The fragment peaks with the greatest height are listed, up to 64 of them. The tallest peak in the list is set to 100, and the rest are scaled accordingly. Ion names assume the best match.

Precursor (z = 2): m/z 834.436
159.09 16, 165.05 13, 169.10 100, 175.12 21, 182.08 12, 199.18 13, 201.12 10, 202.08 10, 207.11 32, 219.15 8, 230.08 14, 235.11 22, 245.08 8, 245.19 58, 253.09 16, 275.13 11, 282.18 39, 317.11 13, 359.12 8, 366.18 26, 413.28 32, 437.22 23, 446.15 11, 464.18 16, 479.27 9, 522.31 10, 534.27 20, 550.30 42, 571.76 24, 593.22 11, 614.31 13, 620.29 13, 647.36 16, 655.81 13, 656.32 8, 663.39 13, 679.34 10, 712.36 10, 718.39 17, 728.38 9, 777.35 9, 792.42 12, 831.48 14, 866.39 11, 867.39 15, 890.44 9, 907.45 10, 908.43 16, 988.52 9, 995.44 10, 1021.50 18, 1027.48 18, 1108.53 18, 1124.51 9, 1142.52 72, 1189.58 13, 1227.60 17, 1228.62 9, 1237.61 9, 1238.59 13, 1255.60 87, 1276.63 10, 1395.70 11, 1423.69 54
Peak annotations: 245.19 = y2 | 413.28 = y4 | 235.11 = b2 | 464.18 = b4 | 593.22 = b5 | 777.35 = b7 | 890.44 = b8 | 1027.48 = b9 | 1142.52 = b10 | 571.76 = b10²⁺ | 1255.60 = b11 | 1423.69 = b13 | 712.36 = b13²⁺ | 1124.51 = b10-H2O | 207.11 = a2 | 1227.60 = a11 | 282.18 = LPA internal | 317.11 = SND internal | 359.12 = NDE internal | 366.18 = LHD internal | 437.22 = ALHD internal | 446.15 = SNDE internal | 479.27 = LHDL internal
Possible sequences: {"FSNDEIALHDLPAII": "99%"}
Mods: none | Intensity explained: 49% | Backbone bonds with an ion: 9 of 14 | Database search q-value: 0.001 | Protein: Egg-specific protein (693022, Q17219) | Neutral mass: 1666.857 Da | Stretches of unproven order: F1-S2, N3-D4, I6-A7, P12-A13

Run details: The sample material stems from Bombyx mori. Experimental condition: material: whole animal; time: egg, freshly laid (white); stage: egg. The digestion used trypsin. Mass spectrometer Orbitrap Exploris 480, fragmentation HCD.